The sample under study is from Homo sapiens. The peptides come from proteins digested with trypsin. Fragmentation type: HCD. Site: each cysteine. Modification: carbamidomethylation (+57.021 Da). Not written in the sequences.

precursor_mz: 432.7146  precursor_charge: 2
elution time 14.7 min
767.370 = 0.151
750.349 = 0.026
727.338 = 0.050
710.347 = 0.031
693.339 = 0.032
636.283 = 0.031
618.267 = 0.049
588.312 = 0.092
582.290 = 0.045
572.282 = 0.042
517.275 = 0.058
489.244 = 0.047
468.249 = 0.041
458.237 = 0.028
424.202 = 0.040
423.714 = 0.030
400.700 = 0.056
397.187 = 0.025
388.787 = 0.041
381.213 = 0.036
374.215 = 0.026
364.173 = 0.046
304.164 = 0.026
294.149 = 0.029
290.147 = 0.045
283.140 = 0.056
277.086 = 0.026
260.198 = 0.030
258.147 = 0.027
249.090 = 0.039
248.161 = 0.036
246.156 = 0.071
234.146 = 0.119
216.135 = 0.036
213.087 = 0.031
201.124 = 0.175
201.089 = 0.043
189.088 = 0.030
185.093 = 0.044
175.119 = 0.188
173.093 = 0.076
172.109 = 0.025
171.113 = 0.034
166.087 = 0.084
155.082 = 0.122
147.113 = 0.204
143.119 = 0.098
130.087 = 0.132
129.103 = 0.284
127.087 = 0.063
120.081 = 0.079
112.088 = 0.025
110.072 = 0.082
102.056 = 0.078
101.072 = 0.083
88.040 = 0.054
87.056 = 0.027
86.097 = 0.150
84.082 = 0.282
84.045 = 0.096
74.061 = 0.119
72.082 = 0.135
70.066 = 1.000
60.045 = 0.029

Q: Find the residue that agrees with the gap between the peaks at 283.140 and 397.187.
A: Gap 114.047: asparagine (N), residue mass 114.043.

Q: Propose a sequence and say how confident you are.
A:
1) PGQNSFSK - 0.99

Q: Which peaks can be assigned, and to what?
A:
ion	m/z
y1 +K	147.11
y2 +S	234.15
y3 +F	381.21
y4 +S	468.25
y5 +N	582.29
y6 +Q	710.35
y7 +G	767.37
b2 +PG	155.08
b3 +Q	283.14
b4 +N	397.19
y1-H2O	129.10
y1-NH3	130.09
y2-H2O	216.14
y7-NH3	750.35
a2	127.09
prec-H2O++	423.71
prec-NH3++	424.20
Imm-S	60.05
Imm-P	70.07
Imm-Q-NH3	84.05
Imm-K-NH3	84.08
Imm-N	87.06
Imm-Q	101.07
Imm-F	120.08

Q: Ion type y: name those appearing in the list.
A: y1, y2, y3, y4, y5, y6 and y7.

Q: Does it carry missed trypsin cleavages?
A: The peptide contains none.

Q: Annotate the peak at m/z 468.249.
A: The signal at m/z 468.249 is annotated y4: the last 4 residues (SFSK), charge 1+.